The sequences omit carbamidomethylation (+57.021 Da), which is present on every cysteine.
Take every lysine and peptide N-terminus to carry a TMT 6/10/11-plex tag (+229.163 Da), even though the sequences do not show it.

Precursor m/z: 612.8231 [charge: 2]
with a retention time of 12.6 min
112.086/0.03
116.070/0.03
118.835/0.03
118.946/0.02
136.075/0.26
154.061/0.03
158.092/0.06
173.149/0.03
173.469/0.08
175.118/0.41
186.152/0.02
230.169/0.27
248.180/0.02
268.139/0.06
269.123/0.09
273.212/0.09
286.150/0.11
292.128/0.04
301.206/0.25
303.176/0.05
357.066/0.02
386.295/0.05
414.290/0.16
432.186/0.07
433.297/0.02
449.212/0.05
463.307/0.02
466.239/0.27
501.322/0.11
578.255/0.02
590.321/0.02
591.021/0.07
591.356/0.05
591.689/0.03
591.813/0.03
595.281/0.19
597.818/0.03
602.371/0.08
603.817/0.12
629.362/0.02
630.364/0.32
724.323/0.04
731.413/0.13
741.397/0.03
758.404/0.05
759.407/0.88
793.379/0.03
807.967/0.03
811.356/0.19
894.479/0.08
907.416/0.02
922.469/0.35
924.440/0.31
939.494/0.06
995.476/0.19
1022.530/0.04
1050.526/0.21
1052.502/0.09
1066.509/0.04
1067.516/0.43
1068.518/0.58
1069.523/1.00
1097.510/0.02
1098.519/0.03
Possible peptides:
- ALSEEYQR: very strong
Mods: only the fixed ones
Formula: C50[13C]4H86N13[15N]O18
Precursor mass error: -2.7 ppm
Explained intensity: 61%
Backbone bonds with an ion: 7 of 7
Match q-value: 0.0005
From protein: Nuclear segregation protein (Bfr1)-like protein (CTHT_0030150, G0S3P7)
Protein's organism: Chaetomium thermophilum
Residues whose order the peaks leave open: none
Peak assignments:
175.118  y1
303.176  y2
466.239  y3
595.281  y4
724.323  y5
811.356  y6
924.440  y7
301.206  b1
414.290  b2
501.322  b3
630.364  b4
759.407  b5
922.469  b6
1050.526  b7
158.092  y1-NH3
286.150  y2-NH3
449.212  y3-NH3
578.255  y4-NH3
907.416  y7-NH3
741.397  b5-H2O
273.212  a1
386.295  a2
602.371  a4
731.413  a5
894.479  a6
1022.530  a7
603.817  prec-H2O^2
292.128  internal YQ
112.086  imm(R-NH3)
136.075  imm(Y)
230.169  intact tag

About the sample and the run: The sample was obtained from Thermochaetoides thermophila. Recorded for this sample: strain: CGMCC 3.17990; material: mycelium; medium: CCM medium; time: 3 days growth; temperature: 30, 50 and 55 °C mixed in one TMT set; fraction: 5. The proteins underwent trypsin digestion. Note that the data were acquired on Q Exactive Plus with HCD fragmentation.